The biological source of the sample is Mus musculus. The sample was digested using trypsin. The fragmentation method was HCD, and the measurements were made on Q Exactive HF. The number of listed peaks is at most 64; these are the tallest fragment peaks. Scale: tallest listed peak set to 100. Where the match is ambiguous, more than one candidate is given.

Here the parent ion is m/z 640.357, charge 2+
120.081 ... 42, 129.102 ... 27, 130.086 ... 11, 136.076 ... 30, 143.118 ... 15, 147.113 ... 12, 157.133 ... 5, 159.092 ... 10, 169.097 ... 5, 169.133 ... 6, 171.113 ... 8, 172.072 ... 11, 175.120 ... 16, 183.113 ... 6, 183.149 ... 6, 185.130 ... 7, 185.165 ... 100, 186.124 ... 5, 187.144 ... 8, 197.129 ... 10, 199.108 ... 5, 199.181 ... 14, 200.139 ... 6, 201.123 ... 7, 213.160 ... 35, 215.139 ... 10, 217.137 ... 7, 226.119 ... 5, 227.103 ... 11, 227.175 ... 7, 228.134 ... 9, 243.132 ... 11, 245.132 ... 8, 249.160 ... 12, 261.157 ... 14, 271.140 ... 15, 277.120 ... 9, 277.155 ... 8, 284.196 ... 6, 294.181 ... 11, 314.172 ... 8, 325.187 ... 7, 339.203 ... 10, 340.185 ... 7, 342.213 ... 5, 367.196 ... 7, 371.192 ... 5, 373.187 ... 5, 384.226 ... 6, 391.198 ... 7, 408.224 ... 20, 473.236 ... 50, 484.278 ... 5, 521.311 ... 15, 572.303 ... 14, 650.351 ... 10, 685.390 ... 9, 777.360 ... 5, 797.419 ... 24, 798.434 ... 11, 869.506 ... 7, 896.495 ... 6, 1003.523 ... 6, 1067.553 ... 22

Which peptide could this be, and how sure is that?
LVGNVFELNFK
Conf.: 99%

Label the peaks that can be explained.
185.17: a2, 120.08: imm(F), 213.16: b2, 129.10: y1-H2O, 797.42: y6, 1067.55: y9, 408.22: y3, 271.14: int(VGN), 521.31: y4, 147.11: y1, 172.07: int(GN), 243.13: int(EL), 130.09: y1-NH3, 294.18: y2, 215.14: int(EL-CO), 650.35: y5, 277.12: int(FE), 228.13: int(LN), 277.16: y2-NH3, 367.20: b4-NH3, 391.20: y3-NH3, 896.50: y7, 384.23: b4, 200.14: int(LN-CO)

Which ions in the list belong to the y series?
y1, y2, y3, y4, y5, y6, y7 and y9.